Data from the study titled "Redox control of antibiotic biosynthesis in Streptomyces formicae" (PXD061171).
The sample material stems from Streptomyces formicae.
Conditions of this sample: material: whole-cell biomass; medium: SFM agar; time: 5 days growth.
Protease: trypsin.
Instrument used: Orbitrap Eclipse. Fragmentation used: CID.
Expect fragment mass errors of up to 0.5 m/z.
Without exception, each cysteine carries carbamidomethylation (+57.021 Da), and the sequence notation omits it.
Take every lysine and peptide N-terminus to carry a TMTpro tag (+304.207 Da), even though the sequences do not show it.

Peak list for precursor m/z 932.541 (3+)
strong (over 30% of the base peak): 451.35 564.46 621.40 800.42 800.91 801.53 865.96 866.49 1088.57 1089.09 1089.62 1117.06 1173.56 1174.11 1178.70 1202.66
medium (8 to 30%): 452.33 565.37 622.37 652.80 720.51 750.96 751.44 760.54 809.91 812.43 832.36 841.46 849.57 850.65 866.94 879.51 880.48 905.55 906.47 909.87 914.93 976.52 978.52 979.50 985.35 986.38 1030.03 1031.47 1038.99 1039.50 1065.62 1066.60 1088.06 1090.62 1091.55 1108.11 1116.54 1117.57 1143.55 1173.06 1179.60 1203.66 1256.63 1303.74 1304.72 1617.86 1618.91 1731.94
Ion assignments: {"y1 +K": 451.35, "y2 +L": 564.46, "y3 +G": 621.40, "y4 +V": 720.51, "y5 +E": 849.57, "y6 +E": 978.52, "y7 +S": 1065.62, "y8 +I": 1178.70, "y19²⁺": 1089.09, "b6": 905.55, "b7 +A": 976.52, "b9 +IL": 1202.66, "b10 +T": 1303.74, "b14": 1617.86, "b14²⁺": 809.91, "b15²⁺ +I": 866.49, "b18²⁺ +SEE": 1038.99, "b19²⁺ +V": 1088.06, "b20²⁺ +G": 1117.06, "b21²⁺ +L": 1173.56, "b13-H2O²⁺": 750.96, "b14-H2O²⁺": 800.42, "y1 iso1": 452.33, "y2 iso1": 565.37, "y3 iso1": 622.37, "y5 iso1": 850.65, "y6 iso1": 979.50, "y7 iso1": 1066.60, "y8 iso1": 1179.60, "b9 iso1": 1203.66, "b14 iso1": 1618.91}
Assignment: AMLGDIAILTGGTVISEEVGLK (0.99)
Molecular formula: C112[13C]14H217N25[15N]4O38S
Measured neutral mass: 2794.601 Da